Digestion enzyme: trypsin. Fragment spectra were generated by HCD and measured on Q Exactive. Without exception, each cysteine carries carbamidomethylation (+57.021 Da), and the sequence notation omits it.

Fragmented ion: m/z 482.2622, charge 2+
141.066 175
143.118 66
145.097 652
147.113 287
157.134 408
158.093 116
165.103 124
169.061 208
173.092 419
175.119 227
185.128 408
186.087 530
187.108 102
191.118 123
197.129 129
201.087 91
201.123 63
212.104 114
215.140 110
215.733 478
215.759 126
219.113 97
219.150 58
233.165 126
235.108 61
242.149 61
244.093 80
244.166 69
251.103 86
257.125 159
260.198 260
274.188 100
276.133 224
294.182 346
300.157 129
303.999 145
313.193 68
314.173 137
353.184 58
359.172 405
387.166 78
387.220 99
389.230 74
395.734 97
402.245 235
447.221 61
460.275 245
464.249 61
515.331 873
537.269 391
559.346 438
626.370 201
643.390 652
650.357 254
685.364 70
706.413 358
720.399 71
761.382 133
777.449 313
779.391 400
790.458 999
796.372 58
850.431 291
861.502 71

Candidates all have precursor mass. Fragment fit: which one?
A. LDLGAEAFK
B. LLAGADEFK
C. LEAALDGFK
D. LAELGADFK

Option D, LAELGADFK. Per candidate, the matched b and y ions number 3 for A, 3 for B, 5 for C and 8 for D.

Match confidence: 0.99
Peak identities:
147.113: y1
294.182: y2
537.269: y5
650.357: y6
779.391: y7
850.431: y8
185.128: b2
314.173: b3
761.382: y7-H2O
157.134: a2
242.149: int. LGA
244.093: int. GAD
300.157: int. ELG
Likely co-fragmented peptide: TAFQLQVR (2+, m/z 481.78): b2 173.092, y1 175.119, y2 274.188, y3 402.245, y4 515.331, y5 643.390, y6 790.458, y7 861.502